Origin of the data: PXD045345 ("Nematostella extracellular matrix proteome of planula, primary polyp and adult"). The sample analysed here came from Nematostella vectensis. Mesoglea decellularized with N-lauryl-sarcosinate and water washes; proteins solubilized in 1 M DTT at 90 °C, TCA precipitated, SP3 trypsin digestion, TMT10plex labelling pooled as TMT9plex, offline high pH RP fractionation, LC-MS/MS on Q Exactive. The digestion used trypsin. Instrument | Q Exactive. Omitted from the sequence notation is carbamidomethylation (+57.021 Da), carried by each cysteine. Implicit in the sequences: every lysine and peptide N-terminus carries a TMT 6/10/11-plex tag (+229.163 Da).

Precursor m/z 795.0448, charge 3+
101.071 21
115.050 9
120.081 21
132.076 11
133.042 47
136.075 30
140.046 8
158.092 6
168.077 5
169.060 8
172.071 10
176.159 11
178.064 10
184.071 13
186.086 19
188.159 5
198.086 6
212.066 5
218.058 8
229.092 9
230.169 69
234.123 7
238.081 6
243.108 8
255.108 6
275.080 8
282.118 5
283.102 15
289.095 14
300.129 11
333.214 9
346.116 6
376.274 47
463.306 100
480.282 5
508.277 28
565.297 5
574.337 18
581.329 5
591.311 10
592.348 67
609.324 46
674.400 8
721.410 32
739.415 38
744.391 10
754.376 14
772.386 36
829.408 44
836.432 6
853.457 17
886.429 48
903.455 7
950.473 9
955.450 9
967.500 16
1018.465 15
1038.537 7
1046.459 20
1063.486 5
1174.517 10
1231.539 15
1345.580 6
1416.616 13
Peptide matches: {"MFTYGGCQGNANNFESK": 0.99}
Calculated monoisotopic mass: 2382.1138 Da
Intensity explained: 86%
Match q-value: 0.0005
Measured neutral mass: 2382.113 Da
Marked peaks:
101.071	immonium Q
115.050	internal GG
120.081	immonium F
133.042	immonium C(cam)
136.075	immonium Y
158.092	internal QG-CO
172.071	internal GN
186.086	internal QG
218.058	internal GC
229.092	internal NN
230.169	tag ion
243.108	internal GNA
275.080	internal GGC
289.095	internal CQ
300.129	internal QGN
333.214	a(1)
346.116	internal GCQ
376.274	y(1)
463.306	y(2)
480.282	a(2)
508.277	b(2)
574.337	y(3)-H2O
581.329	a(3)
591.311	b(3)-H2O
592.348	y(3)
609.324	b(3)
721.410	y(4)-H2O
739.415	y(4)
744.391	a(4)
754.376	b(4)-H2O
772.386	b(4)
829.408	b(5)
836.432	y(5)-NH3
853.457	y(5)
886.429	b(6)
950.473	y(6)-NH3
967.500	y(6)
1018.465	a(7)
1038.537	y(7)
1046.459	b(7)
1174.517	b(8)
1231.539	b(9)
1345.580	b(10)
1416.616	b(11)